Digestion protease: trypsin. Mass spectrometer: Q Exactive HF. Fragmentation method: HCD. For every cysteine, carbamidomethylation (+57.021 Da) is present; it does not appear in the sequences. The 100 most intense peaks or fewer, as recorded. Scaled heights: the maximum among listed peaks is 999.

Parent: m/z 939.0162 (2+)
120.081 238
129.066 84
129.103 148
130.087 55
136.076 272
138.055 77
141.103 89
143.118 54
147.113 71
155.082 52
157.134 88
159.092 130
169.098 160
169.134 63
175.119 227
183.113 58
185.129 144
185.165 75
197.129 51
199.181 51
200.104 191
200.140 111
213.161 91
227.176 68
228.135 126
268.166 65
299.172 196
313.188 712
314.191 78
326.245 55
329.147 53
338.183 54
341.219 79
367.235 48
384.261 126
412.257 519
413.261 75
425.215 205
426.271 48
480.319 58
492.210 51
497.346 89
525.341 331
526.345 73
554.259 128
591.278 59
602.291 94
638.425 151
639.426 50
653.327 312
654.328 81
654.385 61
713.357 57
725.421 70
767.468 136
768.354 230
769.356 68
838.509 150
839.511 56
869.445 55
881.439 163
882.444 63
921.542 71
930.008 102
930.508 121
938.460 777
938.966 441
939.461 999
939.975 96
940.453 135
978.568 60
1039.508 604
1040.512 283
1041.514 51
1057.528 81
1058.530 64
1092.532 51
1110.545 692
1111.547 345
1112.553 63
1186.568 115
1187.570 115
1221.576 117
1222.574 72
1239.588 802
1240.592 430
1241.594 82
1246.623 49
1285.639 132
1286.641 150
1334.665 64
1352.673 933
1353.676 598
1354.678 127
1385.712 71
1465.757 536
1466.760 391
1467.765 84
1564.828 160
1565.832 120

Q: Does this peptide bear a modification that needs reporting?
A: No.

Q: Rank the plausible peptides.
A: IAQVILEATGLDVESYR (very strong, 99%)

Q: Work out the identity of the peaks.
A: [(175.12, "y1 +R"), (338.18, "y2 +Y"), (425.22, "y3 +S"), (554.26, "y4 +E"), (653.33, "y5 +V"), (768.35, "y6 +D"), (881.44, "y7 +L"), (1039.51, "y9 +TG"), (1110.55, "y10 +A"), (1239.59, "y11 +E"), (1352.67, "y12 +L"), (1465.76, "y13 +I"), (1564.83, "y14 +V"), (185.13, "b2 +IA"), (313.19, "b3 +Q"), (412.26, "b4 +V"), (525.34, "b5 +I"), (638.43, "b6 +L"), (767.47, "b7 +E"), (838.51, "b8 +A"), (1092.53, "y10-18"), (1221.58, "y11-18"), (1334.67, "y12-18"), (921.54, "b9-18"), (978.57, "b10-18"), (157.13, "a2"), (384.26, "a4"), (497.35, "a5"), (930.01, "p-18^2+"), (185.17, "int VI-28"), (199.18, "int IL-28"), (200.14, "int QV-28"), (213.16, "int VI"), (227.18, "int IL"), (228.14, "int QV"), (299.17, "int AQV"), (326.25, "int VIL"), (341.22, "int QVI"), (136.08, "immonium Y"), (314.19, "b3 iso1"), (413.26, "b4 iso1"), (526.35, "b5 iso1"), (639.43, "b6 iso1"), (654.33, "y5 iso1"), (769.36, "y6 iso1"), (839.51, "b8 iso1"), (882.44, "y7 iso1"), (930.51, "p-18^2+ iso1"), (1040.51, "y9 iso1"), (1041.51, "y9 iso2"), (1111.55, "y10 iso1"), (1112.55, "y10 iso2"), (1222.57, "y11-18 iso1"), (1240.59, "y11 iso1"), (1241.59, "y11 iso2"), (1353.68, "y12 iso1"), (1354.68, "y12 iso2"), (1466.76, "y13 iso1"), (1467.77, "y13 iso2"), (1565.83, "y14 iso1")]
Apparently also in the isolation window: AGAEYVVESTGVFTTTDK (2+, m/z 937.96): b2 129.07, y1 147.11, b3 200.10, b4 329.15, b5 492.21, b6 591.28